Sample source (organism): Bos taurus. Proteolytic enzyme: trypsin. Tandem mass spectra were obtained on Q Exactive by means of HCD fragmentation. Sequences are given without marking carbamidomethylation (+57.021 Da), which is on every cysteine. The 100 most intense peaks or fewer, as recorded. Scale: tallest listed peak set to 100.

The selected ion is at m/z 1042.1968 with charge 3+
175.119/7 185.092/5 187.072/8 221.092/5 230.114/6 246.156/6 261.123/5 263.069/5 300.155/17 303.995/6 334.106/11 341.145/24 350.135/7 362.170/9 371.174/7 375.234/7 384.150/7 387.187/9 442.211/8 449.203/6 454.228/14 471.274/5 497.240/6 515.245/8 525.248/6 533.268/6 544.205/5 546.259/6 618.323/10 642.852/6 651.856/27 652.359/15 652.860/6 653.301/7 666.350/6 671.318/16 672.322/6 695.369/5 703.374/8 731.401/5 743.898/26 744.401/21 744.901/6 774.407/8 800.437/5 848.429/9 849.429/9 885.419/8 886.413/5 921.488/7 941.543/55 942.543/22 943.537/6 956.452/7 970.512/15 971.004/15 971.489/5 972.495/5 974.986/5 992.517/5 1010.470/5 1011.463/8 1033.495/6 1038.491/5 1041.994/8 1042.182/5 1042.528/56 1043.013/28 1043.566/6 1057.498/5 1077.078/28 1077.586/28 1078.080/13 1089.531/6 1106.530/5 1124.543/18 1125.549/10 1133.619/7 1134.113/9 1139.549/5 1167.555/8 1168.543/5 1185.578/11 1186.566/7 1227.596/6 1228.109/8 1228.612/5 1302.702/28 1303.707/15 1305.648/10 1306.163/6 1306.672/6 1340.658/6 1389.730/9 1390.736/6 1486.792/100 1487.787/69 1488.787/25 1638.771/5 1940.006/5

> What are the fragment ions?
175.119 -> y(1); 375.234 -> y(3); 618.323 -> y(5); 731.401 -> y(6); 941.543 -> y(8); 471.274 -> y(8)^2; 1302.702 -> y(11); 651.856 -> y(11)^2; 1389.730 -> y(12); 695.369 -> y(12)^2; 1486.792 -> y(13); 743.898 -> y(13)^2; 800.437 -> y(14)^2; 1940.006 -> y(17); 970.512 -> y(17)^2; 1305.648 -> y(23)^2; 187.072 -> b(2); 300.155 -> b(3); 387.187 -> b(4); 515.245 -> b(5); 885.419 -> b(8); 956.452 -> b(9); 1057.498 -> b(10); 1638.771 -> b(15); 642.852 -> y(11)-H2O^2; 497.240 -> b(5)-H2O; 1167.555 -> b(11)-H2O; 1168.543 -> b(11)-NH3; 185.092 -> int. PS; 230.114 -> int. TQ; 261.123 -> int. PY; 341.145 -> int. QPD; 362.170 -> int. PYT; 371.174 -> int. PCL; 442.211 -> int. PCLA; 449.203 -> int. SPYT; 454.228 -> int. PDQL; 546.259 -> int. PSPYT; 671.318 -> int. PCLATQ; 652.359 -> y(11)^2 isotope; 652.860 -> y(11)^2 2nd isotope; 672.322 -> int. PCLATQ isotope; 744.401 -> y(13)^2 isotope; 744.901 -> y(13)^2 2nd isotope; 942.543 -> y(8) isotope; 1303.707 -> y(11) isotope; 1390.736 -> y(12) isotope; 1487.787 -> y(13) isotope; 1488.787 -> y(13) 2nd isotope

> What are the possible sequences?
DAISQPCLATQPDQLPSPYTPLLQDSLR
Match confidence: 99%
Not ruled out: none in contention